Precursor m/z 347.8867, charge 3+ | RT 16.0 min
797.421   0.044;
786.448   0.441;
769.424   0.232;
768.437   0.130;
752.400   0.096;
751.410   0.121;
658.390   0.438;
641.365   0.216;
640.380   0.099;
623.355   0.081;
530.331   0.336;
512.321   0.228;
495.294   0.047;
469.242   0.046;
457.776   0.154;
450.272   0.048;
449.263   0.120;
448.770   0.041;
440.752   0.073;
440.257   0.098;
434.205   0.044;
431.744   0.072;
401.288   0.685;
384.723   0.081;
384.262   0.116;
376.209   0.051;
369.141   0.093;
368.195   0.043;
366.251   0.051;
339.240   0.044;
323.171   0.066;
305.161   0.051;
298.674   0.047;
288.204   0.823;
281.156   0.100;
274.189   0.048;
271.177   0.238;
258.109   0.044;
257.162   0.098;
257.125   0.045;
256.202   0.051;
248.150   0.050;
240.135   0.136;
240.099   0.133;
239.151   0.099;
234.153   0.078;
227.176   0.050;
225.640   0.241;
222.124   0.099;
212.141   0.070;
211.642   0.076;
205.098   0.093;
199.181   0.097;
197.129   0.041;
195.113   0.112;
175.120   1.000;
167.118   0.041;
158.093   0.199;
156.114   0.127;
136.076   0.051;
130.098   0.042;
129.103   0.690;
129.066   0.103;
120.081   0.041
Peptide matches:
1. ERLIELIR 50%
2. ERLIELLR 50%
These differ only by I and L, which have the same mass.
Observed mass: 1040.638 Da
Annotated peaks, assuming the first: 158.093 is y1-NH3; 175.120 is y1; 199.181 is LI-CO internal; 227.176 is LI internal; 248.150 is b4-NH3 2+; 271.177 is y2-NH3; 288.204 is y2; 384.262 is y3-NH3; 401.288 is y3; 495.294 is b4-NH3; 512.321 is b4; 530.331 is y4; 623.355 is b5-H2O; 641.365 is b5

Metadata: Sample organism: Homo sapiens. Sample conditions: strain: HEK293T; material: cells; genotype: Flag-YAP with HA-TAK1 kinase-dead overexpression; extract: anti-Flag immunoprecipitate (YAP). Cleaved with trypsin. Instrument = LTQ Orbitrap Elite; fragmentation = HCD.